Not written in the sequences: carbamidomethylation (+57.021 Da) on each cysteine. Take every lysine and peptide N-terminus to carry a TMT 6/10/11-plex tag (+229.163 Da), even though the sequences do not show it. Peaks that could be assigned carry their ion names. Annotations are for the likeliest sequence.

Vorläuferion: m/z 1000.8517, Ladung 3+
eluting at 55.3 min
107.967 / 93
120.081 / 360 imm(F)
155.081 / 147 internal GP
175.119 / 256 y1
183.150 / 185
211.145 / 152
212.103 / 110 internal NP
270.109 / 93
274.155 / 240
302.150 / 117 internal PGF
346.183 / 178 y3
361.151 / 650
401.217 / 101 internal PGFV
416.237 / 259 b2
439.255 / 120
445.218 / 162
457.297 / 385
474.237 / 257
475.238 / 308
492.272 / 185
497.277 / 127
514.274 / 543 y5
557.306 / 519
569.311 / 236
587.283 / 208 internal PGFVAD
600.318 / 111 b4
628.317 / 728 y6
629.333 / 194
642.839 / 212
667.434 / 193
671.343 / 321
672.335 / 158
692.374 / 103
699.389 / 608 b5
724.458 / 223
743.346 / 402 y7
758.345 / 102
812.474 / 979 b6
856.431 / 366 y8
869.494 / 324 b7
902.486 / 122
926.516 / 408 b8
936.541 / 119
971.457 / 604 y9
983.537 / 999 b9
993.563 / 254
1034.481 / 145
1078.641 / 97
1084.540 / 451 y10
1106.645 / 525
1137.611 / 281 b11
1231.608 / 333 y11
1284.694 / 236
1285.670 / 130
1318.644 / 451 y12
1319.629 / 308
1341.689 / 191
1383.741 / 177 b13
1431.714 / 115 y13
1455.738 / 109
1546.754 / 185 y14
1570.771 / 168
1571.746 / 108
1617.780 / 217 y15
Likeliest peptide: GEPSVIGGGPGFVADLSFLDLDNPAGNR, 99%
Precursor mass error: +4.7 ppm
Cleavages seen: 21 of 27
Taxon: Rattus norvegicus
Precursor neutral mass: 2999.533 Da
Stretches of unproven order: G1-E2, P3-S4, P10-G11, F12-V13, P24-A25, G26-N27
Probable co-eluting peptide: QVPLGPDGLPLLDGGPPLGSFADGPLDR (3+, m/z 1000.54): b2 457.297, y5 557.306, b4 667.434, y6 672.335, b5 724.458, b7 936.541, b8 993.563, b9 1106.645, y13 1341.689

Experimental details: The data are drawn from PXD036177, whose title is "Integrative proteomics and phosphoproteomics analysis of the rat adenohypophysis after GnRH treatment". This one is from Rattus norvegicus. Experimental condition: material: adenohypophysis; multiplexed conditions: negative control and GnRH (gonadorelin) treated. The digest was prepared with trypsin. Mass spectrometer: Q Exactive HF. Fragmentation method: HCD.